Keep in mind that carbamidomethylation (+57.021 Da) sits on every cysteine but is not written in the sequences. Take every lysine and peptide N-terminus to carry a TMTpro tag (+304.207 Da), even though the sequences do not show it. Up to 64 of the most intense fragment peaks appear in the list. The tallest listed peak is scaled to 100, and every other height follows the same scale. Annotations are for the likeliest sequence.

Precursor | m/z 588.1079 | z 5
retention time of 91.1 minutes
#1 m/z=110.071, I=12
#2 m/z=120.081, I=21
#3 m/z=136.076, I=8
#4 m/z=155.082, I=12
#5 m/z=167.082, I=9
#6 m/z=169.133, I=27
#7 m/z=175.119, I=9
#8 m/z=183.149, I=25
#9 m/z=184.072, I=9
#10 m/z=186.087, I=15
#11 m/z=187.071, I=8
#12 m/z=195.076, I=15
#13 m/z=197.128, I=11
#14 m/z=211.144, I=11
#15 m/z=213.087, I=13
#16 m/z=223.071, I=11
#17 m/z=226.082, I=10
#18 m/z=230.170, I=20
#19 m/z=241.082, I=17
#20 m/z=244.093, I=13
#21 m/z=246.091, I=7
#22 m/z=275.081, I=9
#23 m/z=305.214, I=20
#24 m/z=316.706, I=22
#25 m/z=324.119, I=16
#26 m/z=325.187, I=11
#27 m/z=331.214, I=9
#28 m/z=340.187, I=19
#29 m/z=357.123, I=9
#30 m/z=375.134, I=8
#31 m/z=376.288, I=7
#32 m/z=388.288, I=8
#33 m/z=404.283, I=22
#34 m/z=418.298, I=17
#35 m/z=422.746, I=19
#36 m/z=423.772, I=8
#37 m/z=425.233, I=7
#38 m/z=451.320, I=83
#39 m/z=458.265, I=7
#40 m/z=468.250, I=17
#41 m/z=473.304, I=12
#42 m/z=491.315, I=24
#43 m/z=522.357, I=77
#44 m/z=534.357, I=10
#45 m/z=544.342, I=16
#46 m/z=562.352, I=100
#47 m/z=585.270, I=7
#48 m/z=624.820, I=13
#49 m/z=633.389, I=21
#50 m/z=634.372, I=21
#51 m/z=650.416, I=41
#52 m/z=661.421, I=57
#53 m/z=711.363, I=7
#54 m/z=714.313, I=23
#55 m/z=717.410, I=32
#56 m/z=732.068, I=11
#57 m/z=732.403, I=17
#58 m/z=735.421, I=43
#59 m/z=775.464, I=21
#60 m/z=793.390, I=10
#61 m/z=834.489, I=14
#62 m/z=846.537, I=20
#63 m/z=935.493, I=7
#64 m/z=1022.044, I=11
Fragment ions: 451.320 = y1 +K | 522.357 = y2 +A | 650.416 = y3 +Q | 846.537 = y5 +PV | 423.772 = y5(2+) | 404.283 = b1 +V | 491.315 = b2 +S | 562.352 = b3 +A | 661.421 = b4 +V | 775.464 = b5 +N | 935.493 = b6 +C | 633.389 = y3-NH3 | 473.304 = b2-H2O | 544.342 = b3-H2O | 376.288 = a1 | 534.357 = a3 | 169.133 = PV-CO internal | 183.149 = PI-CO internal | 186.087 = GQ internal | 187.071 = GE internal | 197.128 = PV internal | 211.144 = PI internal | 226.082 = NE-H2O internal | 244.093 = NE internal | 246.091 = MN internal | 275.081 = NC internal | 325.187 = PVQ internal | 340.187 = EPI internal | 357.123 = EMN-H2O internal | 375.134 = EMN internal | 585.270 = PIEMN internal | 714.313 = PIEMNE internal | 305.214 = whole tag
Peptide call: VSAVNCAGQGEPIEMNEPVQAK, strong, 90%
Mods: only the fixed ones; Calculated mass: 2935.5029 Da; Backbone bonds with an ion: 10 of 21; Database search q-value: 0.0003; Measured neutral mass: 2935.503 Da

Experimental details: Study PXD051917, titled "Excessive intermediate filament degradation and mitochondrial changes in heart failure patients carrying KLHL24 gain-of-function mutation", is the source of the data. Sample from Homo sapiens. Digestion protease: trypsin. Acquisition details: instrument Orbitrap Exploris 480, fragmentation HCD.